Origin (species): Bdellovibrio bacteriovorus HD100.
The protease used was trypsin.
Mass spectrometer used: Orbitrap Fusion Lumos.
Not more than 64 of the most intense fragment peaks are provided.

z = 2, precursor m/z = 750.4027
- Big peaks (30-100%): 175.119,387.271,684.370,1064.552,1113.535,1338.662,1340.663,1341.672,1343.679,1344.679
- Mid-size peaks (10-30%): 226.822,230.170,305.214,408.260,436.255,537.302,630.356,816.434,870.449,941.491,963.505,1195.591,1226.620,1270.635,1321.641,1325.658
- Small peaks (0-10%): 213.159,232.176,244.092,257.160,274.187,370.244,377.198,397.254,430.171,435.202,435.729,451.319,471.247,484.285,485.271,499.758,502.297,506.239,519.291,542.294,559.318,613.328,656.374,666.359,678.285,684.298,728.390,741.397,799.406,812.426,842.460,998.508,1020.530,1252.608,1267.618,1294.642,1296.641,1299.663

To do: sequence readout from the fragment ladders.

The neutral mass is 1498.791 Da for the 2+ precursor at m/z 750.4027.

y series | from C-terminus | start H2O + H+ (19.018):
y1 175.119: +156.101 = R
y2 274.187: +99.068 = V
y3 387.271: +113.084 = L/I
y4 502.297: +115.026 = D
y5 559.318: +57.021 = G
y6 630.356: +71.038 = A
y7 816.434: +186.078 = W
y8 963.505: +147.071 = F
y9 1064.552: +101.047 = T
The whole peptide (MH+) lies 435.25 above the last y ion, matching M with the terminal +304.21

The b-ion series, read from the N-terminus, with a start of 1.007 (one proton):
b1 436.255: +435.248 = M with the terminal +304.21
b2 537.302: +101.047 = T
b3 684.370: +147.068 = F
b4 870.449: +186.079 = W
b5 941.491: +71.042 = A
b6 998.508: +57.017 = G
b7 1113.535: +115.027 = D
b8 1226.620: +113.085 = L/I
Beyond the last b ion, up to the whole peptide (MH+, less water): 255.17 = a gap consistent with R + V

Spectrum assigned to (+304.21)-MTFWAGDLVR (calc. 1498.793 Da). Telling L from I takes more than these masses.

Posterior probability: 99%
Peak identities:
387.271  y3
1113.535  b7
684.370  b3
175.119  y1
1064.552  y9
436.255  b1
870.449  b4
537.302  b2
816.434  y7
963.505  y8
1226.620  b8
630.356  y6
305.214  intact tag
408.260  a1
941.491  b5
559.318  y5
842.460  a4
257.160  y2-NH3
656.374  a3
741.397  prec-H2O^2
485.271  y4-NH3
799.406  y7-NH3
274.187  y2
430.171  WAGD internal
502.297  y4
998.508  b6
666.359  b3-H2O
370.244  y3-NH3
613.328  y6-NH3
484.285  y4-H2O
542.294  y5-NH3
435.202  TFW internal
519.291  b2-H2O
506.239  TFWA internal
244.092  AGD internal
213.159  LV internal